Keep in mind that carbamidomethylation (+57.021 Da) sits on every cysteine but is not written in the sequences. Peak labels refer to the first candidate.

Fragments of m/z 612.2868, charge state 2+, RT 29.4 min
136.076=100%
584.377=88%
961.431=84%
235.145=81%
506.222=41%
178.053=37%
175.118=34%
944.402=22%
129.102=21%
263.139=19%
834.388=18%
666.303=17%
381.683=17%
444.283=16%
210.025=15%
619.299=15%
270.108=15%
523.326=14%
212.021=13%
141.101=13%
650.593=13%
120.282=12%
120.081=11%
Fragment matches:
immonium Y 136.08
y1 175.12
a2 235.15
b2 263.14
y4 506.22
y5 619.30
y8-NH3 944.40
y8 961.43
Rank 1: YVNNNISEDR
Assignment confidence: 0.90
PTMs: none; Elemental formula: C50H78N16O20; Calculated monoisotopic mass: 1222.5578 Da; Precursor error: +1.0 ppm; Matched intensity: 55%; Backbone bonds with an ion: 4 of 9

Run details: The protease used was trypsin. Recorded with HCD fragmentation (instrument: Q Exactive).